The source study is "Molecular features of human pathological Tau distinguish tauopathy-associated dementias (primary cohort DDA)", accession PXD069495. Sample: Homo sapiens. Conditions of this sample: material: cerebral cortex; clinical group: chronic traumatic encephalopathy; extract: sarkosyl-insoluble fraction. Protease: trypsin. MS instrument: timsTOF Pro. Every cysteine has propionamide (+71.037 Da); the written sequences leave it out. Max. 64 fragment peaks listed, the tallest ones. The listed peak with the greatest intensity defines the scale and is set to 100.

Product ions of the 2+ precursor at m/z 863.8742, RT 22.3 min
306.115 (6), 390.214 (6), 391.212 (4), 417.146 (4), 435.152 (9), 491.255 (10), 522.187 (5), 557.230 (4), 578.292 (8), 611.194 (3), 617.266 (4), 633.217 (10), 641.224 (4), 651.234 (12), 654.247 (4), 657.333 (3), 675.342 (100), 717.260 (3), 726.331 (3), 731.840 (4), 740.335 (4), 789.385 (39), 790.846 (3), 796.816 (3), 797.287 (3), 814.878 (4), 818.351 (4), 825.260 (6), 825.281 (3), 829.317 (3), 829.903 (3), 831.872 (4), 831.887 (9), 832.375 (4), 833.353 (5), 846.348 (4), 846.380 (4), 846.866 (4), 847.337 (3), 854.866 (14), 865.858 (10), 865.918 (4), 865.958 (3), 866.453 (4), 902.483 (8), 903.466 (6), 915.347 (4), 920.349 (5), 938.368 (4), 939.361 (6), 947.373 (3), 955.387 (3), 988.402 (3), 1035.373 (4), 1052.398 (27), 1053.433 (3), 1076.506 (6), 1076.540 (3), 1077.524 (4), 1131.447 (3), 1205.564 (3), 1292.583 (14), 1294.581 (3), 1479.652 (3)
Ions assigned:
ion	m/z
b3	306.12
y3	390.21
b4-H2O	417.15
b4	435.15
y4	491.26
b5	522.19
y5	578.29
b6-H2O	633.22
b6	651.23
y6-H2O	657.33
y6	675.34
y7	789.39
a7	797.29
b7	825.28
precursor-CH4SO(2+)	831.87
precursor-CH4SO(2+) M+1	832.38
precursor-H2O(2+)	854.87
y8	902.48
b8-H2O	920.35
b8	938.37
b9-CH4SO	988.40
b9-NH3	1035.37
b9	1052.40
y9	1076.51
b10-H2O	1131.45
y10	1205.56
y11	1292.58
Candidate: M[Oxidation]TGESECLNPSTQSR, confident, 99%
Elemental formula: C66H111N21O29S2; Calculated monoisotopic mass: 1725.7298 Da; Explained intensity: 68%; Taxon: Homo sapiens; Residues the ladder does not order: M1-G3, Q13-R15